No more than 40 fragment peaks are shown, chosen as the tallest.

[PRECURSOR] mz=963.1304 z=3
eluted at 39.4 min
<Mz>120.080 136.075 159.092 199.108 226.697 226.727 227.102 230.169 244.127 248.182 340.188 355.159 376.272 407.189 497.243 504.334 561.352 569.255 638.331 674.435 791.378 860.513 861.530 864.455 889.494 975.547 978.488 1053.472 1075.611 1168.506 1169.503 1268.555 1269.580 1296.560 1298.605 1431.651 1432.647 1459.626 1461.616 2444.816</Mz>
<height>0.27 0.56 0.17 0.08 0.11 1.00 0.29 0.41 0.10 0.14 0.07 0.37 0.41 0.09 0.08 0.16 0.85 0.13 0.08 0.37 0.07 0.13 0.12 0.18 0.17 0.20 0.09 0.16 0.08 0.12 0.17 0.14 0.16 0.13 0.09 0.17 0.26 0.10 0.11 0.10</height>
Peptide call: GGRPEFFFDDGAYPEQVDWIGQK(tmt)
Estimated confidence: 99%
Alternatives: n/a
Mods: a TMT 6/10/11-plex tag on K23; Chemical formula: C131[13C]4H188N31[15N]O39; Monoisotopic mass: 2886.3816 Da; Precursor mass error: -4.2 ppm; Intensity explained: 65%; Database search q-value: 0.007; Residues the ladder does not order: G1-R3, P4-E5, F8-D9, G11-A12, P14-V17
Peak identities:
imm F	120.080
b3^2	136.075
imm W	159.092
int PE-CO	199.108
int PE	227.102
tag ion	230.169
int PEQ	355.159
y1	376.272
b5	497.243
y2	504.334
y3	561.352
int PEQVD	569.255
y4	674.435
b7	791.378
y5	860.513
y5+i	861.530
y6	975.547
b9	1053.472
b10	1168.506
b10+i	1169.503
a12	1268.555
b12	1296.560
b13	1459.626

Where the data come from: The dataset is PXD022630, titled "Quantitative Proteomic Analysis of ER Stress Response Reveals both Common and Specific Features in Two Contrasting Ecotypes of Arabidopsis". The sample was taken from Arabidopsis thaliana. Recorded for this sample: material: whole seedlings. Proteolytic enzyme: trypsin. Mass spectrometer: Q Exactive. Fragmentation method: HCD.